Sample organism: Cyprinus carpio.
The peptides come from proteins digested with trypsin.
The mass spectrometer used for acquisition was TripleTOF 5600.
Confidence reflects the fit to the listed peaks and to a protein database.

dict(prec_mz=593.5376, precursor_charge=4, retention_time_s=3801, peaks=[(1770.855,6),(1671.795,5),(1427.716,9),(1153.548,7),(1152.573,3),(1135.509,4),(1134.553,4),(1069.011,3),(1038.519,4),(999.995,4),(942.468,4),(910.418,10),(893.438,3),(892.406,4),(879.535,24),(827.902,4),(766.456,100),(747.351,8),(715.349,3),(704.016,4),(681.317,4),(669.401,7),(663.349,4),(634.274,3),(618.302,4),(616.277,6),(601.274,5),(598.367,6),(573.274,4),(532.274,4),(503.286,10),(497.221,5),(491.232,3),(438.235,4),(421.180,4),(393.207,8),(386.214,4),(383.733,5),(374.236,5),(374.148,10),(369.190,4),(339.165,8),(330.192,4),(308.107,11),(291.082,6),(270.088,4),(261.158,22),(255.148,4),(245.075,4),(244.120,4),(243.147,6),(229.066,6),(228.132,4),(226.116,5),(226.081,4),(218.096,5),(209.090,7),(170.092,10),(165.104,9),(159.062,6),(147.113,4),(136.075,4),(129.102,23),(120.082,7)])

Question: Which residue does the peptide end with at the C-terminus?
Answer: K = lysine.

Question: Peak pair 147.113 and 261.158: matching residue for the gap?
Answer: Observed difference: 114.045. Matching residue: asparagine (N). Residue mass: 114.043.

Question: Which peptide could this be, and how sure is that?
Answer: NMQNLVEDFKNKYEDEINK - 99%

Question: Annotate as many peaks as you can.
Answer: 129.10 -> y1-H2O | 261.16 -> y2 | 910.42 -> y7 | 503.29 -> y4 | 374.15 -> b3 | 1427.72 -> y11 | 747.35 -> y6 | 120.08 -> imm. F | 1770.86 -> y14 | 229.07 -> b2-NH3 | 243.15 -> y2-H2O | 1671.80 -> y13 | 218.10 -> a2 | 374.24 -> y3 | 601.27 -> b5 | 618.30 -> y5 | 892.41 -> y7-H2O | 942.47 -> y15^2 | 136.08 -> imm. Y | 1038.52 -> y8 | 1135.51 -> y9-NH3 | 147.11 -> y1 | 1134.55 -> y9-H2O | 1152.57 -> y9

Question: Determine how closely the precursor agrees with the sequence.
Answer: Expected m/z 593.5363; deviation +2.2 ppm.

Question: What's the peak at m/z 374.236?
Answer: m/z 374.236: y3, the last 3 residues (INK), charge 1+.

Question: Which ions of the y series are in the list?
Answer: y1, y2, y3, y4, y5, y6, y7, y8, y9, y11, y13, y14 and y15.

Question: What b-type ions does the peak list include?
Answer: b3 and b5.